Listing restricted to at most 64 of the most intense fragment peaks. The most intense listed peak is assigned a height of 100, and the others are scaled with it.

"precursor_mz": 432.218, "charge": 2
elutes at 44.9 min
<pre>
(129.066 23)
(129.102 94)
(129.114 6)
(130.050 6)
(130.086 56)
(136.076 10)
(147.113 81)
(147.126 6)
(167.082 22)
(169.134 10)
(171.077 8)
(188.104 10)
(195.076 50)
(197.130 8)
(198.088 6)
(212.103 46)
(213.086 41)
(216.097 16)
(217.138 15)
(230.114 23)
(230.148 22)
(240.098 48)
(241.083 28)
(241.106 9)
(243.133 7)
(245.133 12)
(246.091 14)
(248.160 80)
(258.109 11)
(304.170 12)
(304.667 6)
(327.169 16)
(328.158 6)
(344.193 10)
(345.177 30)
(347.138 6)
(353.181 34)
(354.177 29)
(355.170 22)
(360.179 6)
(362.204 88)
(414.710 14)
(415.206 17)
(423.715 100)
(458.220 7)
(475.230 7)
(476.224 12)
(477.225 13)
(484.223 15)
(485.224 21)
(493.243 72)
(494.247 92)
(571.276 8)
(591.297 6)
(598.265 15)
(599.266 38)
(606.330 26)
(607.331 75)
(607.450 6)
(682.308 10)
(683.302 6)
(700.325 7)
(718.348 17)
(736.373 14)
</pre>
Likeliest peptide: QELMNTK
Reliability: 99%
Next best: nothing close
Calculated monoisotopic mass: 862.4219 Da
Explained intensity: 52%
Neutral mass: 862.421 Da
Cleavage: one end was not made by the enzyme
Peak labels:
147.11	y1 +K
248.16	y2 +T
362.20	y3 +N
493.24	y4 +M
606.33	y5 +L
258.11	b2 +QE
129.10	y1-18
130.09	y1-17
230.15	y2-18
344.19	y3-18
345.18	y3-17
475.23	y4-18
718.35	y6-17
240.10	b2-18
241.08	b2-17
353.18	b3-18
484.22	b4-18
598.27	b5-18
230.11	a2
188.10	int. NT-28
198.09	int. NT-18
216.10	int. NT
217.14	int. LM-28
243.13	int. EL
245.13	int. LM
246.09	int. MN
347.14	int. MNT

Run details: Sample from Homo sapiens. Experimental condition: material: laser-microdissected kidney biopsy tissue (FFPE); clinical group: idiopathic nephrotic syndrome. The proteins underwent trypsin digestion. Acquired on Orbitrap Exploris 480 with HCD.